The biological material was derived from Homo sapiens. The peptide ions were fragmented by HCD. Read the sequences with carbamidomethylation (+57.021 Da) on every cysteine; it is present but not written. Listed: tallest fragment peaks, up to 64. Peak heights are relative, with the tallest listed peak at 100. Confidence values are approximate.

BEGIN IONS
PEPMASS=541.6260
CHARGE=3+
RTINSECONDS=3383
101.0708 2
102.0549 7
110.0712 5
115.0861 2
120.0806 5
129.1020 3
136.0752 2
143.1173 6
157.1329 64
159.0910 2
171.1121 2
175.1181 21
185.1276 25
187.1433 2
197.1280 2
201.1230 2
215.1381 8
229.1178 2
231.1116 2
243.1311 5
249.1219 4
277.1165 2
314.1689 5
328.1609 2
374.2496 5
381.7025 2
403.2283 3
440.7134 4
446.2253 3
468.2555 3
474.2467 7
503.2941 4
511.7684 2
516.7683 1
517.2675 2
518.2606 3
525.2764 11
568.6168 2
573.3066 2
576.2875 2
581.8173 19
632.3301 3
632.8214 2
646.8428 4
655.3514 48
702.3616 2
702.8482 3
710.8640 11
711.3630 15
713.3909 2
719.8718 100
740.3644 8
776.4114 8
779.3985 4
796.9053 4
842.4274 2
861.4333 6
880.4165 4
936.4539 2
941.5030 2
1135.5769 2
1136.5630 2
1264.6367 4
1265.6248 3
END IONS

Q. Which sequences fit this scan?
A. ALEFLNRFEEAKR
Probability: 0.99
Other contenders: none close

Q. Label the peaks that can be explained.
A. 175.1181 is y1 | 374.2496 is y3 | 503.2941 is y4 | 632.3301 is y5 | 779.3985 is y6 | 468.2555 is y7^2+ | 525.2764 is y8^2+ | 581.8173 is y9^2+ | 655.3514 is y10^2+ | 719.8718 is y11^2+ | 776.4114 is y12^2+ | 185.1276 is b2 | 314.1689 is b3 | 516.7683 is y8-NH3^2+ | 573.3066 is y9-NH3^2+ | 646.8428 is y10-NH3^2+ | 710.8640 is y11-H2O^2+ | 711.3630 is y11-NH3^2+ | 157.1329 is a2 | 215.1381 is int LE-CO | 243.1311 is int LE | 249.1219 is int EF-CO | 277.1165 is int EF | 102.0549 is imm E | 120.0806 is imm F

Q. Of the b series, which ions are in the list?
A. b2 and b3.

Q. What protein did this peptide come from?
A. Stress-induced-phosphoprotein 1 (STIP1, P31948), residues 81 to 93.

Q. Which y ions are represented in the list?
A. y1, y3, y4, y5, y6, y7, y8, y9, y10, y11 and y12.

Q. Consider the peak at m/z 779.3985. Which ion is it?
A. It is y6 at m/z 779.3985: the last 6 residues (FEEAKR), charge 1+.